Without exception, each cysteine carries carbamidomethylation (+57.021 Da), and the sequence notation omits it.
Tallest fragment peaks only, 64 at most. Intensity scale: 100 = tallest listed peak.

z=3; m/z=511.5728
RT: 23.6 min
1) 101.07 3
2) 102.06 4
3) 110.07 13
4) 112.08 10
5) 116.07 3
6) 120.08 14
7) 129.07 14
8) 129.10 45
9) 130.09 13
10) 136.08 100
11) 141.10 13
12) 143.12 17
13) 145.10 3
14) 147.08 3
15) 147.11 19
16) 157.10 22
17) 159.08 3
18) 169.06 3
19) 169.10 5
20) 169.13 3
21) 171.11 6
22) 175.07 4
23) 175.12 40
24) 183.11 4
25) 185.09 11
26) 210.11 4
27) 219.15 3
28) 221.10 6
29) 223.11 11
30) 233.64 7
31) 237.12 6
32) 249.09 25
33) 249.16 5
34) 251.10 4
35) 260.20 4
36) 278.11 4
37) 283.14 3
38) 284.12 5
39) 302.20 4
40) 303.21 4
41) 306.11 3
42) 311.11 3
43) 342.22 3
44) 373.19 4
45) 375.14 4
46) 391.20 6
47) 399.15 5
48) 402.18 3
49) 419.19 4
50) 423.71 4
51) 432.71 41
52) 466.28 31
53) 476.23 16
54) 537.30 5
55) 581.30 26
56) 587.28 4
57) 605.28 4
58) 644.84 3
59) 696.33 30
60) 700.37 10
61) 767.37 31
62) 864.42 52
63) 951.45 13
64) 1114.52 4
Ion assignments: 136.08: imm Y | 141.10: PA-CO internal | 143.12: GL-CO internal | 159.08: TG internal | 169.10: PA internal | 171.11: GL internal | 175.12: y1 | 185.09: b2-CH4SO | 221.10: a2 | 223.11: YS-CO internal | 233.64: y3^2+ | 249.09: b2 | 251.10: YS internal | 278.11: a3 | 284.12: PAD internal | 303.21: y2 | 306.11: b3 | 391.20: a4 | 399.15: PADD internal | 419.19: b4 | 423.71: y7-H2O^2+ | 432.71: y7^2+ | 466.28: y3 | 476.23: y8^2+ | 581.30: y4 | 696.33: y5 | 767.37: y6 | 864.42: y7 | 951.45: y8 | 1114.52: y9
Best hit: M(+15.99)TGLYSPADDYKR (99%)
Mods: oxidation on M1
Chemical formula: C66H101N17O23S
Calculated monoisotopic mass: 1531.6977 Da
Share of listed intensity explained: 68%
From protein: Uncharacterized protein (PTTT1_LOCUS21643, A0A8J9TC87)
Protein positions: 149-161
Precursor neutral mass: 1531.697 Da
Order taken from the database: M1-T2

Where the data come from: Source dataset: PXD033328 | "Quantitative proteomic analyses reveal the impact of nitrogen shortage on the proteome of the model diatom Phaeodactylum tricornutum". The specimen is from Phaeodactylum tricornutum. Conditions of this sample: strain: Pt1 CCMP2561; material: cells; time: 7 days. The peptides result from digestion with trypsin. Spectra were acquired by HCD fragmentation; the instrument was Q Exactive HF.